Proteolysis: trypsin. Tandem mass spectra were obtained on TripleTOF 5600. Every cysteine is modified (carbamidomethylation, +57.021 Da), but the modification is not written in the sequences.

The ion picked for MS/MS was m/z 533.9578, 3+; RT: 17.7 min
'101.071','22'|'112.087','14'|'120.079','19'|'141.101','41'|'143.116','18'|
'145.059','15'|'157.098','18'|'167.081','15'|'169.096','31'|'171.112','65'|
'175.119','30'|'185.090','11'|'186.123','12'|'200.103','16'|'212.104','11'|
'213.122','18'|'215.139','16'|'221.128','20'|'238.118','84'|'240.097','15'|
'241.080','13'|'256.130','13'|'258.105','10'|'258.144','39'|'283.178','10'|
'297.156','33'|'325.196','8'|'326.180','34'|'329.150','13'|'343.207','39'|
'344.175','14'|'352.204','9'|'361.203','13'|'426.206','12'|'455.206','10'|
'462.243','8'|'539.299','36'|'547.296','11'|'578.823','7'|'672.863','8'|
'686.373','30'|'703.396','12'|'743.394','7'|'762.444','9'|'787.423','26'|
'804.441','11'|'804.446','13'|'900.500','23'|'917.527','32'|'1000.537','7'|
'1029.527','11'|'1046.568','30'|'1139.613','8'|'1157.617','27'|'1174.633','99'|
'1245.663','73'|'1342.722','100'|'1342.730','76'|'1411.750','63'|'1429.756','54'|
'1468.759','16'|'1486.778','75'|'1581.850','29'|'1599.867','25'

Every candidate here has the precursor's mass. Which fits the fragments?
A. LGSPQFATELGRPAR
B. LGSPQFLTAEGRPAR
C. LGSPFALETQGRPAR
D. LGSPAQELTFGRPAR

LGSPAQELTFGRPAR, option D. Matched b and y ions by option: 8 for A, 9 for B, 9 for C and 14 for D.

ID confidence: high, 99%
Explained peaks: 101.071: Imm-Q | 112.087: Imm-R-NH3 | 120.079: Imm-F | 141.101: int PA-CO | 143.116: a2 | 145.059: int GS | 157.098: int SP-CO | 167.081: int SP-H2O | 169.096: int PA | 171.112: b2 | 175.119: y1 | 185.090: int SP | 200.103: int AQ | 215.139: int LT | 238.118: int SPA-H2O | 256.130: int SPA | 258.144: b3 | 297.156: int PAQ | 325.196: y3-H2O | 326.180: y3-NH3 | 343.207: y3 | 352.204: y6^2 | 462.243: int TFGR | 539.299: y5-NH3 | 578.823: y10-H2O^2 | 686.373: y6-NH3 | 703.396: y6 | 787.423: y7-NH3 | 804.446: y7 | 900.500: y8-NH3 | 917.527: y8 | 1046.568: y9 | 1157.617: y10-NH3 | 1174.633: y10 | 1245.663: y11 | 1342.722: y12 | 1411.750: y13-H2O | 1429.756: y13 | 1468.759: y14-H2O | 1486.778: y14 | 1599.867: parent